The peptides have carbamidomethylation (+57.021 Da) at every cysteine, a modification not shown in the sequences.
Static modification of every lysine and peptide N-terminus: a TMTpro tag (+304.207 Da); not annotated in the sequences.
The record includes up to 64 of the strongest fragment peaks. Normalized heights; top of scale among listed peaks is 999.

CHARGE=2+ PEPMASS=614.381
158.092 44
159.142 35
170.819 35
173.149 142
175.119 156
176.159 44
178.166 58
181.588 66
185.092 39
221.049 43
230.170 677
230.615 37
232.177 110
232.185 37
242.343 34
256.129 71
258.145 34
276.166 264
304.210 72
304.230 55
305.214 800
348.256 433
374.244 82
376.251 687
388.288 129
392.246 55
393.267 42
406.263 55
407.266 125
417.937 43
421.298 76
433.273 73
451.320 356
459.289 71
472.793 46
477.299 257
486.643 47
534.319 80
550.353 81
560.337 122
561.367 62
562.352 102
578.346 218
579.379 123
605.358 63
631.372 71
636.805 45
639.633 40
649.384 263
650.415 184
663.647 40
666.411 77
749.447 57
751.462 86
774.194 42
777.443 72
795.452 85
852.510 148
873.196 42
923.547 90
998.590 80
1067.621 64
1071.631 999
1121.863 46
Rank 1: ASVSGAK
Estimated confidence: 0.60
Next best: SGLSAGK, 0.10
Different peptides fit this precursor.
Marked peaks (best match): 451.32 = y1 +K | 579.38 = y3 +GA | 666.41 = y4 +S | 852.51 = y6 +SV | 376.25 = b1 +A | 562.35 = b3 +SV | 649.38 = b4 +S | 777.44 = b6 +GA | 561.37 = y3-H2O | 631.37 = b4-H2O | 348.26 = a1 | 749.45 = a6 | 305.21 = intact tag

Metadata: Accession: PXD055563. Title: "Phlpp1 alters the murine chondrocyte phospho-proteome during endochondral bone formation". This one is from Mus musculus. Proteins were cut into peptides with trypsin. The peptides were measured on Orbitrap Fusion Lumos.